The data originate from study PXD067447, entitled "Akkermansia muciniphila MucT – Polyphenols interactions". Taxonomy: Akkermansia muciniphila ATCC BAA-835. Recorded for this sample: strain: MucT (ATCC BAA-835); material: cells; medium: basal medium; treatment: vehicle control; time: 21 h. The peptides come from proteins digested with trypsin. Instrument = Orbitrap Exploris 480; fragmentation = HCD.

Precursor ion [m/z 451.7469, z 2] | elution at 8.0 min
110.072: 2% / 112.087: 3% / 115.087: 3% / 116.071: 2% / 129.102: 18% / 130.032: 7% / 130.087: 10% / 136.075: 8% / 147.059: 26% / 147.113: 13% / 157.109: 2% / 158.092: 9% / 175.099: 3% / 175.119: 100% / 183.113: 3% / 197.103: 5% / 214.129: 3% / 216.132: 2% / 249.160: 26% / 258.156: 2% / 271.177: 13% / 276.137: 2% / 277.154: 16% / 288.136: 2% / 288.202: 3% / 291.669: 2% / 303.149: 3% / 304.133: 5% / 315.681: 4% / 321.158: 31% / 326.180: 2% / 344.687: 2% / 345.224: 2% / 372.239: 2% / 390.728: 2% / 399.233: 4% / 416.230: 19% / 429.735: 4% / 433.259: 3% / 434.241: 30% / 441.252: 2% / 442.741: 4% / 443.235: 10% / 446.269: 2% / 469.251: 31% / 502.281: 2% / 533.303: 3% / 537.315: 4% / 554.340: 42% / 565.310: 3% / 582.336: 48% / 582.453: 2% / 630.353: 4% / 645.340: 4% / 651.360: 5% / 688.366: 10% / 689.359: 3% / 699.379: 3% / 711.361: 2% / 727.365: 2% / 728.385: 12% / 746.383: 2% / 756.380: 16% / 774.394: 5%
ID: RTPNIC[+71.0371]K - 90%
Formula: C37H67N13O11S; Calculated mass: 901.4804 Da; Precursor mass error: -1.2 ppm; Intensity explained: 50%; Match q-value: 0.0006; Protein: Dihydroxy-acid dehydratase (ilvD, B2UR52); Observed mass: 901.479 Da; Order not fixed by the main ion series: P3-N4
Fragment annotation: 582.336 (b5), 554.340 (a5), 469.251 (b4), 321.158 (y2), 434.241 (y3), 416.230 (y3-18), 129.102 (y1-18), 756.380 (b6), 147.113 (y1), 728.385 (a6), 443.235 (parent-17^2+), 130.087 (y1-17), 304.133 (y2-17), 442.741 (parent-18^2+), 645.340 (y5), 112.087 (immonium R-17), 565.310 (b5-17), 303.149 (y2-18), 258.156 (b2), 291.669 (b5^2+), 746.383 (y6)